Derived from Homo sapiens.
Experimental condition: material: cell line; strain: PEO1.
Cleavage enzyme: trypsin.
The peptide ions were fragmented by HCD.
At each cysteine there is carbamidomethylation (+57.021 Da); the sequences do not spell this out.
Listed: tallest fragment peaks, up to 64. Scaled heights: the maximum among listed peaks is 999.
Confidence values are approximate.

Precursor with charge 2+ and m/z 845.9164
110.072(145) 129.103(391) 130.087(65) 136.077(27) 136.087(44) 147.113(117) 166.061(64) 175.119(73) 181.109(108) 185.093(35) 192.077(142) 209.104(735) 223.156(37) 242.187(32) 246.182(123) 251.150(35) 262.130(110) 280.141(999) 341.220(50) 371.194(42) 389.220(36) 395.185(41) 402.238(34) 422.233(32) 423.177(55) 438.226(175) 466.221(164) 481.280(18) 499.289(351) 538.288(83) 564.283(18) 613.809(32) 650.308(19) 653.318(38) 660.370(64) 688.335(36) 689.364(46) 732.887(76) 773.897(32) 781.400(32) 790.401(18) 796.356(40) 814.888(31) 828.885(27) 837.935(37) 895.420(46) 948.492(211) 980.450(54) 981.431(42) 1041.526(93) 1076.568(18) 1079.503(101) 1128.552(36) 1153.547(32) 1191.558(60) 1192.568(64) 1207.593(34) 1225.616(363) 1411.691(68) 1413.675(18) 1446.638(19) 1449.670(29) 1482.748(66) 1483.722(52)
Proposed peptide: AHAWPSPYKDYEVK - confident
Mods: none | Mass error: +1.9 ppm | Backbone bonds with an ion: 9 of 13 | From protein: Retinoic acid-induced protein 3 (GPRC5A, Q8NFJ5)
Peak assignments:
110.072(145) [imm H] 129.103(391) [y1-H2O] 130.087(65) [y1-NH3] 136.077(27) [imm Y] 136.087(44) [unassigned] 147.113(117) [y1] 166.061(64) [unassigned] 175.119(73) [unassigned] 181.109(108) [a2] 185.093(35) [int. PS] 192.077(142) [unassigned] 209.104(735) [b2] 223.156(37) [unassigned] 242.187(32) [unassigned] 246.182(123) [y2] 251.150(35) [unassigned] 262.130(110) [b3-H2O] 280.141(999) [b3] 341.220(50) [unassigned] 371.194(42) [unassigned] 389.220(36) [int. PYK] 395.185(41) [int. HAW] 402.238(34) [unassigned] 422.233(32) [unassigned] 423.177(55) [unassigned] 438.226(175) [a4] 466.221(164) [b4] 481.280(18) [unassigned] 499.289(351) [unassigned] 538.288(83) [y4] 564.283(18) [unassigned] 613.809(32) [unassigned] 650.308(19) [b6] 653.318(38) [y5] 660.370(64) [unassigned] 688.335(36) [int. PSPYKD] 689.364(46) [unassigned] 732.887(76) [unassigned] 773.897(32) [unassigned] 781.400(32) [unassigned] 790.401(18) [unassigned] 796.356(40) [int. PYKDYE] 814.888(31) [unassigned] 828.885(27) [unassigned] 837.935(37) [unassigned] 895.420(46) [unassigned] 948.492(211) [unassigned] 980.450(54) [unassigned] 981.431(42) [unassigned] 1041.526(93) [y8] 1076.568(18) [unassigned] 1079.503(101) [unassigned] 1128.552(36) [y9] 1153.547(32) [b10] 1191.558(60) [unassigned] 1192.568(64) [unassigned] 1207.593(34) [y10-H2O] 1225.616(363) [y10] 1411.691(68) [y11] 1413.675(18) [unassigned] 1446.638(19) [unassigned] 1449.670(29) [unassigned] 1482.748(66) [y12] 1483.722(52) [unassigned]